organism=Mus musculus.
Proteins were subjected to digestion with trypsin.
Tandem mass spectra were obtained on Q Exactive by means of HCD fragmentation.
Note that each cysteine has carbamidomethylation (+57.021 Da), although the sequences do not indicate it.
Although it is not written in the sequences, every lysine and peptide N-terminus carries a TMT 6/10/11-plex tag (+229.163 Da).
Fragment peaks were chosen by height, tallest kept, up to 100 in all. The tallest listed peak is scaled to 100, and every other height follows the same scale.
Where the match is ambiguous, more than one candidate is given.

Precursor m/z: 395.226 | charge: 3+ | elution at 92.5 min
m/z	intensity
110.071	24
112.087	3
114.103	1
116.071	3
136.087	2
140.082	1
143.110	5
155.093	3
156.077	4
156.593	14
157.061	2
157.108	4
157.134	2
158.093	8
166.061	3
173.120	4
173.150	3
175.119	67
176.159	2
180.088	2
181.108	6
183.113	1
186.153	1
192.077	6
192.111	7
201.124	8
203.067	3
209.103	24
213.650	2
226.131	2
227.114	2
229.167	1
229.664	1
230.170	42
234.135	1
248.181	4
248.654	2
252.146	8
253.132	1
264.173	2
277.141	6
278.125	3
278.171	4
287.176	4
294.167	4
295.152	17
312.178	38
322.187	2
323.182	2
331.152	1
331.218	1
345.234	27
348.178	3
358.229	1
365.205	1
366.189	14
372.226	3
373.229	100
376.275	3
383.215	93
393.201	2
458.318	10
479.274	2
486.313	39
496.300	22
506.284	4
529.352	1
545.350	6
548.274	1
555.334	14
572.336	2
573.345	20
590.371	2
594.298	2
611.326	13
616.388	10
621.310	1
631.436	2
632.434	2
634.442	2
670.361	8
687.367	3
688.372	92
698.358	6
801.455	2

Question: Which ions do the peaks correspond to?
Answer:
175.12 → y1
312.18 → y2
156.59 → y2^2
383.22 → y3
192.11 → y3^2
496.30 → y4
248.65 → y4^2
611.33 → y5
698.36 → y6
373.23 → b1
486.31 → b2
573.35 → b3
688.37 → b4
801.46 → b5
157.11 → y1-H2O
158.09 → y1-NH3
294.17 → y2-H2O
295.15 → y2-NH3
365.21 → y3-H2O
366.19 → y3-NH3
479.27 → y4-NH3
594.30 → y5-NH3
555.33 → b3-H2O
670.36 → b4-H2O
345.23 → a1
458.32 → a2
545.35 → a3
181.11 → int. AH-CO
183.11 → int. LS-H2O
201.12 → int. LS
203.07 → int. SD
209.10 → int. AH
322.19 → int. IAH
110.07 → imm(H)
112.09 → imm(R-NH3)
230.17 → whole tag

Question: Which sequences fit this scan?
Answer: E(me)LSDIAHR
Estimated probability: 0.90

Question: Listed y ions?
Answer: y1, y2, y3, y4, y5 and y6.

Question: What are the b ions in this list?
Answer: b1, b2, b3, b4 and b5.

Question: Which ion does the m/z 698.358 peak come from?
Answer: That peak, m/z 698.358, is y6: the last 6 residues (SDIAHR), charge 1+.

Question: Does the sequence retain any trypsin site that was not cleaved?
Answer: No, none.